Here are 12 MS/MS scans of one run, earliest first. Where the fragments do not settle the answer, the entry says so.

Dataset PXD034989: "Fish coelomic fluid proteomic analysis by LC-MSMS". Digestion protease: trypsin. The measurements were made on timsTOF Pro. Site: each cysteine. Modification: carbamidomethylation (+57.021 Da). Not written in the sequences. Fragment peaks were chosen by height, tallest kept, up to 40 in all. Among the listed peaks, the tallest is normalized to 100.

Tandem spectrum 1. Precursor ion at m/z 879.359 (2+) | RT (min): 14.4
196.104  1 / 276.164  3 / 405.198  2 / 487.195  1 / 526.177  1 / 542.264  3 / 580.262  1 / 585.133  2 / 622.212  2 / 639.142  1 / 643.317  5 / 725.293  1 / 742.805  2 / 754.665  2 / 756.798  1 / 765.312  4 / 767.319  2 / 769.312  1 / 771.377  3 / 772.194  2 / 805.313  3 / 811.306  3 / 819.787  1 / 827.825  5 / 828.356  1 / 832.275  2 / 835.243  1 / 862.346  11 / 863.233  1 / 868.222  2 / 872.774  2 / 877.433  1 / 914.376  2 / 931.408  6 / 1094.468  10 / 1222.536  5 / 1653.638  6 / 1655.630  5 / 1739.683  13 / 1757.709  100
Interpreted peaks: 276.164 (y_2 +TR) | 542.264 (y_4 +HE) | 643.317 (y_5 +T) | 771.377 (y_6 +Q) | 931.408 (y_7 +C) | 1094.468 (y_8 +Y) | 1222.536 (y_9 +Q) | 765.312 (y_11++ +CF) | 914.376 (y_7-NH3) | 756.798 (y_11-NH3++) | 1757.709 (parent)
Proposed peptide: NNCFQYCQTHETR (high)
Chemical formula: C71H104N24O25S2

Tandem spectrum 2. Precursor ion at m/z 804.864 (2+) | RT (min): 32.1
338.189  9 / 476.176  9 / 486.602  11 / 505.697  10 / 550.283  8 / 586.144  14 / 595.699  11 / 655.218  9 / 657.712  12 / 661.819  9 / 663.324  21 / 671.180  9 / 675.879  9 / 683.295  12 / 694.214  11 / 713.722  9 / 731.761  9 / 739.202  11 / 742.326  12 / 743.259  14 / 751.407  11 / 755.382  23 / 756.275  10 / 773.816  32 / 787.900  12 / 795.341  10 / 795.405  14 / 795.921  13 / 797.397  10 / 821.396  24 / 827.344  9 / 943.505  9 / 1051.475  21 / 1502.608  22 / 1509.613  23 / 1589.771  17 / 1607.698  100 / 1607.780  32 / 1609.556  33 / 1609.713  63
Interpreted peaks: 663.324 (y_5) | 821.396 (y_7 +SA) | 1051.475 (y_9 +TE)
Proposed peptide: ELEDATESANLM[Oxidation]NR (low)

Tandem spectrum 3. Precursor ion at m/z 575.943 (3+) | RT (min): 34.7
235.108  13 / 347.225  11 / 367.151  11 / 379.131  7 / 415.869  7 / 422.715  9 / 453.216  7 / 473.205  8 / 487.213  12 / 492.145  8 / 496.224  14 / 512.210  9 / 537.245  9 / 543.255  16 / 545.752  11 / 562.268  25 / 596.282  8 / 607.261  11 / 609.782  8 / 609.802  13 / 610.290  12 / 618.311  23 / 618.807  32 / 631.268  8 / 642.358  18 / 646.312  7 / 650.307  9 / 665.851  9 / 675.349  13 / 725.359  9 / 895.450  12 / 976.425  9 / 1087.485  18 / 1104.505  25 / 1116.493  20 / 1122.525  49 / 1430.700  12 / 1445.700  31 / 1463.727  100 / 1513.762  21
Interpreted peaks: 347.225 (y_3 +TVK) | 642.358 (y_6 +GTH) | 1122.525 (y_10) | 618.311 (y_11++ +I) | 1463.727 (y_13 +DI) | 609.802 (y_11-NH3++) | 665.851 (y_12-H2O++) | 473.205 (b_4-H2O) | 235.108 (a_2)
Proposed peptide: DFDIINNHDGTHTVK (fairly high)
Chemical formula: C74H112N22O26

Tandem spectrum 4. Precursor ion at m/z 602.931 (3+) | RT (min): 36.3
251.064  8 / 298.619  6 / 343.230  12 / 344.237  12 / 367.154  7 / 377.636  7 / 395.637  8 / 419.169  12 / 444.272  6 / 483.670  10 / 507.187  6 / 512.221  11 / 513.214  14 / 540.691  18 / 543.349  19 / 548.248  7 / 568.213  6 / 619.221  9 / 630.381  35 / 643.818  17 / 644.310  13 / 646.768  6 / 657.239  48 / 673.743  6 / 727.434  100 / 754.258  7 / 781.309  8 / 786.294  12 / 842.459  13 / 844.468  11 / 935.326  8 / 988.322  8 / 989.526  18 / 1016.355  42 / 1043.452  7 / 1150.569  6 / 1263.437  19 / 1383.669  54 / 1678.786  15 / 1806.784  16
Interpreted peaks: 343.230 (y_3 +PVK) | 543.349 (y_5 +VT) | 630.381 (y_6 +S) | 727.434 (y_7 +P) | 842.459 (y_8 +D) | 989.526 (y_9 +F) | 643.818 (y_11++ +HC) | 1383.669 (y_12 +P) | 781.309 (b_13++) | 754.258 (b_6-CH4SO) | 1016.355 (b_8-CH4SO) | 1806.784 (parent) | 657.239 (int(PHCFD))
Proposed peptide: M[Oxidation]M[Oxidation]EPHCFDPSVTPVK (high)
Chemical formula: C77H119N19O25S3

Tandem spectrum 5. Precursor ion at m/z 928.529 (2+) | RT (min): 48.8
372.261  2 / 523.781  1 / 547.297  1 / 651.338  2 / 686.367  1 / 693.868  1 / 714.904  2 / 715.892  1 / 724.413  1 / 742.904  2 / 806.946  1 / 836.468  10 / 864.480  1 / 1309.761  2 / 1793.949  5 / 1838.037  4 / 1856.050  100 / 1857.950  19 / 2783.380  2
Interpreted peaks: 372.261 (y_3 +KPK) | 1309.761 (y_11) | 836.468 (y_15++) | 547.297 (b_6) | 742.904 (b_14++) | 806.946 (b_15++ +K) | 714.904 (y_12-H2O++) | 1856.050 (parent)
Proposed peptide: AIPGAHPWQVSIQVKPK (fairly high)
Chemical formula: C87H138N24O21

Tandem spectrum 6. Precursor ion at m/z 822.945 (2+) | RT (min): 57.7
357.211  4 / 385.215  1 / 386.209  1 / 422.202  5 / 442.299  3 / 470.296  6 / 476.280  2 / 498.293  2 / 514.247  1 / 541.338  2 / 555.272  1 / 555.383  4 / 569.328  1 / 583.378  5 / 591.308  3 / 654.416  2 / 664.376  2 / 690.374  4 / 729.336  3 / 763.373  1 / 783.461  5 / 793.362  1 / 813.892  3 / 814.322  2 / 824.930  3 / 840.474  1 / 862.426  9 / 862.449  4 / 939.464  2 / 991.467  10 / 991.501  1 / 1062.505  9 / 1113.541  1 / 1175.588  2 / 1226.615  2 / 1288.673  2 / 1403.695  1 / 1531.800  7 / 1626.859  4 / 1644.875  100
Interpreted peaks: 476.280 (y_4) | 591.308 (y_5 +D) | 690.374 (y_6 +V) | 862.426 (y_8 +GD) | 991.467 (y_9 +E) | 1062.505 (y_10 +A) | 1175.588 (y_11 +L) | 1288.673 (y_12 +L) | 1403.695 (y_13 +D) | 1531.800 (y_14 +K) | 357.211 (b_3 +IKD) | 470.296 (b_4 +L) | 583.378 (b_5 +L) | 654.416 (b_6 +A) | 783.461 (b_7 +E) | 840.474 (b_8 +G) | 442.299 (a_4) | 555.383 (a_5) | 1644.875 (parent)
Proposed peptide: IKDLLAEGDVDSLTR (high)
Chemical formula: C70H121N19O26

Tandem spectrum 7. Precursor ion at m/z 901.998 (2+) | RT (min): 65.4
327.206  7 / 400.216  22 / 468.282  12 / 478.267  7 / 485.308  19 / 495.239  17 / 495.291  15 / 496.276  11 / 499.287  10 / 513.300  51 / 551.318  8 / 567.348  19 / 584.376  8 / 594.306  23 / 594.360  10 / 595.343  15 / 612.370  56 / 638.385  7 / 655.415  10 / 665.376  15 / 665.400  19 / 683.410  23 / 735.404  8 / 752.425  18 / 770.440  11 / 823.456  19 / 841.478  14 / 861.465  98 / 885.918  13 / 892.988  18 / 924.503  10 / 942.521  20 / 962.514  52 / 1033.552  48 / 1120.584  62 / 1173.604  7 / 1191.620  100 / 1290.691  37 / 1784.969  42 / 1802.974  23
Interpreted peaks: 495.239 (y_5) | 594.306 (y_6 +V) | 861.465 (y_9 +PGI) | 962.514 (y_10 +T) | 1033.552 (y_11 +A) | 1120.584 (y_12 +S) | 1191.620 (y_13 +A) | 1290.691 (y_14 +V) | 400.216 (b_4) | 513.300 (b_5 +L) | 612.370 (b_6 +V) | 683.410 (b_7 +A) | 770.440 (b_8 +S) | 841.478 (b_9 +A) | 942.521 (b_10 +T) | 1173.604 (y_13-H2O) | 495.291 (b_5-H2O) | 496.276 (b_5-NH3) | 594.360 (b_6-H2O) | 595.343 (b_6-NH3) | 665.400 (b_7-H2O) | 752.425 (b_8-H2O) | 485.308 (a_5) | 584.376 (a_6) | 655.415 (a_7) | 892.988 (parent-H2O++) | 1802.974 (parent)
Proposed peptide: ATLNLVASATPGIVSSSSK (high)
Chemical formula: C77H135N21O28

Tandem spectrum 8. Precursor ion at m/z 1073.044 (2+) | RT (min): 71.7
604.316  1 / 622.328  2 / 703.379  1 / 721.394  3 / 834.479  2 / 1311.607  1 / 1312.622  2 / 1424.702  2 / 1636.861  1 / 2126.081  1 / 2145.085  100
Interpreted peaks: 1311.607 (y_12) | 1424.702 (y_13 +L) | 1636.861 (y_15 +LV) | 622.328 (b_5) | 721.394 (b_6 +V) | 834.479 (b_7 +L) | 604.316 (b_5-H2O) | 703.379 (b_6-H2O) | 2145.085 (parent)
Proposed peptide: TYMLLVLPHEGASLQDTEK (low)

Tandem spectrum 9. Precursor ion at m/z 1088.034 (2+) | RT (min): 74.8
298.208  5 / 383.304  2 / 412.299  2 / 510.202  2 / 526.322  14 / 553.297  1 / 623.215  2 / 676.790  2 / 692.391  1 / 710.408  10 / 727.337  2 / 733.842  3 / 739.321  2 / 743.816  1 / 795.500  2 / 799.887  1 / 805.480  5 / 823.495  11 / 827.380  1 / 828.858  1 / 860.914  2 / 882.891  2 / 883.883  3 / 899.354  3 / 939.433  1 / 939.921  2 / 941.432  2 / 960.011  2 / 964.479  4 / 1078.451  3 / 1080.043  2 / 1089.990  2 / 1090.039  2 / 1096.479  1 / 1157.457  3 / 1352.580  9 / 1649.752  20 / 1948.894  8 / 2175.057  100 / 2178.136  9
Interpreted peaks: 739.321 (y_7) | 899.354 (y_8 +C) | 1352.580 (y_12) | 676.790 (y_12++) | 1649.752 (y_15 +PSL) | 882.891 (y_16++ +D) | 939.433 (y_17++ +I) | 1948.894 (y_18 +A) | 298.208 (b_3 +ILA) | 526.322 (b_5 +ID) | 710.408 (b_7 +PS) | 823.495 (b_8 +L) | 692.391 (b_7-H2O) | 805.480 (b_8-H2O) | 795.500 (a_8) | 2175.057 (parent)
Proposed peptide: ILAIDPSLPVQECADDYAGK (fairly high)
Chemical formula: C95H151N23O33S

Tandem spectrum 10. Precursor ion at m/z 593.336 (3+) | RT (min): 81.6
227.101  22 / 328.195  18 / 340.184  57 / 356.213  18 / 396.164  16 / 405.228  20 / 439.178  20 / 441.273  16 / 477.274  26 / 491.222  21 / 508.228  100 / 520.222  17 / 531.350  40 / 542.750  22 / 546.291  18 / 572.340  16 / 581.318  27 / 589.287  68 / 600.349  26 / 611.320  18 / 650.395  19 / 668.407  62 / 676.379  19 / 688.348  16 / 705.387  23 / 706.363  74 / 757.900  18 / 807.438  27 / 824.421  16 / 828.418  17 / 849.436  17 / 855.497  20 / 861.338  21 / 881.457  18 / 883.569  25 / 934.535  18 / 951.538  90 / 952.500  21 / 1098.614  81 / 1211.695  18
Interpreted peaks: 531.350 (y_5) | 668.407 (y_6 +H) | 951.538 (y_8 +PW) | 1098.614 (y_9 +F) | 1211.695 (y_10 +L) | 650.395 (y_6-H2O) | 757.900 (b_13-H2O++) | 807.438 (b_14-H2O++) | 508.228 (int(PWHS)) | 706.363 (int(PWHSVV))
Proposed peptide: QVPEILFPWHSVVVK (fairly high)
Chemical formula: C87H132N20O20

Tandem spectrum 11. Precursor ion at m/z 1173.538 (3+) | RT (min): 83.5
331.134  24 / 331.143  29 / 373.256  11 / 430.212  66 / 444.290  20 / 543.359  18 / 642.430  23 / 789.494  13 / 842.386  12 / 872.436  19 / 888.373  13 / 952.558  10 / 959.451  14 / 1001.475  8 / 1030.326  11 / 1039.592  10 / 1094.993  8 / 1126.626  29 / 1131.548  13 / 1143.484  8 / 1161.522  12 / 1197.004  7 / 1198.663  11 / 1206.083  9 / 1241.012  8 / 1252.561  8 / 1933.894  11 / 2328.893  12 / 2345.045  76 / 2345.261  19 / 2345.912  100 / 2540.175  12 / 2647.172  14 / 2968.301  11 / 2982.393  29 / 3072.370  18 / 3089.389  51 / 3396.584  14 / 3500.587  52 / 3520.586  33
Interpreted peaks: 373.256 (y_3 +VVR) | 444.290 (y_4 +A) | 543.359 (y_5 +V) | 642.430 (y_6 +V) | 1094.993 (y_20++) | 2647.172 (y_24) | 3089.389 (y_28) | 331.143 (b_3 +CGL) | 430.212 (b_4 +V) | 872.436 (b_8) | 1001.475 (b_9 +E) | 3072.370 (y_28-NH3)
Proposed peptide: CGLVPVM[Oxidation]VEQSNQQSCNDGGEASSYYVVAVVR (fairly high)
Chemical formula: C146H232N42O53S3

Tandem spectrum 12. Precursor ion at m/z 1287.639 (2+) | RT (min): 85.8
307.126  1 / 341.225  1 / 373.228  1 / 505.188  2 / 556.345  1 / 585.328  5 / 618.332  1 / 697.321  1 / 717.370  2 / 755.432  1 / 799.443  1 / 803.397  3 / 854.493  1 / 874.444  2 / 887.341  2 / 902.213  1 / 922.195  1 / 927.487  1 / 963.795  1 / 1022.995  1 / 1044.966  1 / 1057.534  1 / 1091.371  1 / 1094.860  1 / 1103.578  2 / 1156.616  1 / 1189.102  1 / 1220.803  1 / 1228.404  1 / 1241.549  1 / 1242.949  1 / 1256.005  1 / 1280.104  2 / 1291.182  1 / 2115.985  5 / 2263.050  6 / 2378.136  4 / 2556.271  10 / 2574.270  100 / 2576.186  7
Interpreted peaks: 585.328 (y_5) | 803.397 (y_7 +SM) | 874.444 (y_8 +A) | 2115.985 (y_19) | 2263.050 (y_20 +F) | 556.345 (b_5) | 799.443 (b_7 +DQ) | 927.487 (b_8 +Q) | 2574.270 (parent)
Proposed peptide: VVLFPDQQEVTSEDLASMPDVVR (fairly high)
Chemical formula: C112H180N28O39S